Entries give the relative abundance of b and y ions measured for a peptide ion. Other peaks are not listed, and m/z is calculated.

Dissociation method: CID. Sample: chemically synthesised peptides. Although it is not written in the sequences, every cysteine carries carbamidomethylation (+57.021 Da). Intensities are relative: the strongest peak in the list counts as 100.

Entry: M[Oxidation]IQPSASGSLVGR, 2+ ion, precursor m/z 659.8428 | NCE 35
232.140 5 y2
261.127 13 b2
331.209 3 y3
389.185 35 b3
417.227 1 y9^2
444.293 2 y4
465.754 1 y10^2
486.238 1 b4
529.783 5 y11^2
531.325 1 y5
573.270 1 b5
586.325 1 y12^2
588.346 6 y6
644.307 3 b6
675.378 9 y7
731.339 2 b7
746.416 3 y8
788.361 1 b8
833.448 2 y9
875.393 1 b9
930.500 100 y10
988.477 2 b10
1058.559 17 y11
1087.545 6 b11
1144.567 1 b12
1171.643 1 y12

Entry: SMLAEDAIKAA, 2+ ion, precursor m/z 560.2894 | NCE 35
161.092 2 y2
219.080 6 b2
237.158 1 y5^2
289.187 17 y3
294.671 1 y6^2
332.164 11 b3
359.193 1 y7^2
394.711 1 y8^2
402.271 5 y4
403.201 5 b4
451.253 5 y9^2
473.308 7 y5
480.247 31 b9^2
515.766 100 b10^2
532.244 14 b5
588.335 4 y6
647.271 5 b6
717.378 9 y7
718.308 7 b7
788.415 13 y8
831.392 28 b8
901.499 17 y9
959.487 14 b9
1030.524 1 b10

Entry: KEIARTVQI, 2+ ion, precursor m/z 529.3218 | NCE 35
258.145 7 b2
260.160 6 y2
359.229 1 y3
371.229 5 b3
399.745 4 b7^2
400.753 1 y7^2
442.266 4 b4
460.277 1 y4
463.775 100 b8^2
465.274 1 y8^2
598.367 5 b5
616.378 8 y5
687.415 23 y6
699.415 2 b6
798.483 28 b7
800.499 56 y7
926.542 2 b8
929.541 72 y8

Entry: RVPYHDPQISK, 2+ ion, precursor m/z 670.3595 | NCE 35
234.145 2 y2
256.177 1 b2
327.180 1 b5^2
344.187 1 y6^2
347.229 3 y3
353.230 1 b3
384.693 1 b6^2
433.219 1 b7^2
475.287 1 y4
497.249 8 b8^2
516.293 2 b4
542.775 1 y9^2
553.791 11 b9^2
572.340 84 y5
592.309 1 y10^2
597.307 5 b10^2
653.352 7 b5
687.367 2 y6
768.379 100 b6
824.426 1 y7
865.432 1 b7
987.489 1 y8
993.490 3 b8
1084.542 2 y9
1106.574 6 b9
1183.611 1 y10
1193.606 1 b10

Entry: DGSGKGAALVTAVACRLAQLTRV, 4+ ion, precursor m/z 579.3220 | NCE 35
173.056 1 b2
188.121 1 y3^2
223.106 1 b5^2
244.663 1 y4^2
260.088 1 b3
274.187 7 y2
287.135 2 b7^2
308.692 2 y5^2
317.109 1 b4
344.211 3 y6^2
372.882 1 y9^3
375.235 13 y3
379.196 6 b9^2
428.730 14 b10^2
429.584 5 y11^3
445.204 2 b5
453.263 2 y12^3
479.254 18 b11^2
486.945 19 y13^3
488.319 12 y4
502.226 4 b6
505.596 44 b16^3
514.772 24 b12^2
519.968 16 y14^3
543.291 20 b17^3
557.663 30 y15^3
558.819 34 y9^2
564.306 49 b13^2
566.970 37 b18^3
573.263 8 b7
581.342 1 y16^3
594.338 46 y10^2
599.825 11 b14^2
605.021 1 y17^3
609.656 16 b19^3
616.378 15 y5
624.028 1 y18^3
643.872 69 y11^2
644.300 69 b8
647.351 12 b20^3
666.726 3 y19^3
679.390 27 y12^2
679.840 27 b15^2
681.034 35 b21^3
685.733 1 y20^3
687.415 9 y6
714.744 3 y21^3
729.914 37 y13^2
733.067 100 b22^3
757.384 16 b9
757.891 16 b16^2
779.448 6 y14^2
800.499 3 y7
814.433 11 b17^2
849.951 7 b18^2
856.452 8 b10
871.509 1 y16^2
907.027 1 y17^2
913.981 4 b19^2
935.538 1 y18^2
956.600 1 y8
957.500 2 b11
970.523 1 b20^2
1021.047 1 b21^2
1028.537 2 b12
1071.612 1 y21^2
1198.643 1 b14

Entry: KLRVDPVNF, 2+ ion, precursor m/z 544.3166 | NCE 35
166.086 5 y1
242.186 1 b2
249.182 1 b4^2
280.129 29 y2
306.695 1 b5^2
355.221 4 b6^2
379.198 1 y3
398.287 3 b3
404.756 15 b7^2
461.777 85 b8^2
476.250 60 y4
480.269 3 y8^2
497.356 4 b4
591.277 2 y5
612.383 100 b5
690.346 1 y6
709.436 5 b6
808.504 70 b7
846.447 3 y7
922.547 7 b8
959.531 6 y8

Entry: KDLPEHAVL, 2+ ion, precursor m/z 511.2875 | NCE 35
220.137 1 y4^2
231.170 8 y2
244.129 4 b2
292.158 1 b5^2
302.207 1 y3
333.184 2 y6^2
357.213 11 b3
360.687 12 b6^2
389.727 2 y7^2
396.206 51 b7^2
439.266 4 y4
445.740 100 b8^2
447.240 2 y8^2
454.266 8 b4
568.309 2 y5
583.309 3 b5
665.362 18 y6
720.367 10 b6
778.446 9 y7
791.405 22 b7
890.473 4 b8
893.473 16 y8